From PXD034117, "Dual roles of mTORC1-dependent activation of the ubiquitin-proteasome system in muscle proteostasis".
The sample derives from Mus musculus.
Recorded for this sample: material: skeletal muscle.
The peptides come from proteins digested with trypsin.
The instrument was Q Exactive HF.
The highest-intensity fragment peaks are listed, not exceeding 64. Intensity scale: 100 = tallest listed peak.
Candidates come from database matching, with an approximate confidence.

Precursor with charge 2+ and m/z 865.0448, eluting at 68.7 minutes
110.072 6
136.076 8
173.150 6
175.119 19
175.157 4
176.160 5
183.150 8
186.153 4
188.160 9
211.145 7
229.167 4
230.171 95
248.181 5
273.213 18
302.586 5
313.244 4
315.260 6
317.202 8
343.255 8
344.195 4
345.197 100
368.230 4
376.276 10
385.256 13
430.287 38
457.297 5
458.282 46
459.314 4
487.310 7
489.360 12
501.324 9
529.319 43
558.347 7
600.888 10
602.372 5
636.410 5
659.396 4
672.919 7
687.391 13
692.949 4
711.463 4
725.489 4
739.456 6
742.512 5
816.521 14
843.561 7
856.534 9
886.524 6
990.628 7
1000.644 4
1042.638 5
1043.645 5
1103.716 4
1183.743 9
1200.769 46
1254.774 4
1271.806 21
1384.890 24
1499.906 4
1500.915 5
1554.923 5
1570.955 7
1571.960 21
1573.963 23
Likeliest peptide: [TMT6plex]-DIAPLFTK[TMT6plex]PLR (secure)
PTMs: a TMT 6/10/11-plex tag on the N-terminus and a TMT 6/10/11-plex tag on K8
Monoisotopic mass: 1728.0704 Da
Share of listed intensity explained: 72%
Cleavages seen: 9 of 10
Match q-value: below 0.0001
Taxon: Mus musculus
Measured neutral mass: 1728.075 Da
Residues the ladder does not order: P9-L10
Peak assignments:
| m/z | ion |
|---|---|
| 175.119 | y(1) |
| 183.150 | internal PL-28 |
| 211.145 | internal PL |
| 230.171 | intact tag |
| 317.202 | a(1) |
| 345.197 | b(1) |
| 368.230 | y(3)-17 |
| 385.256 | y(3) |
| 430.287 | a(2) |
| 458.282 | b(2) |
| 459.314 | internal TK[TMT6plex] |
| 487.310 | y(6)-17^2 |
| 501.324 | a(3) |
| 529.319 | b(3) |
| 600.888 | y(8)^2 |
| 636.410 | y(9)^2 |
| 672.919 | b(8)^2 |
| 692.949 | y(10)^2 |
| 711.463 | a(5) |
| 725.489 | y(4)-17 |
| 739.456 | b(5) |
| 742.512 | y(4) |
| 816.521 | internal PLFTK[TMT6plex] |
| 843.561 | y(5) |
| 856.534 | parent-17^2 |
| 886.524 | b(6) |
| 990.628 | y(6) |
| 1103.716 | y(7) |
| 1183.743 | y(8)-17 |
| 1200.769 | y(8) |
| 1254.774 | y(9)-17 |
| 1271.806 | y(9) |
| 1384.890 | y(10) |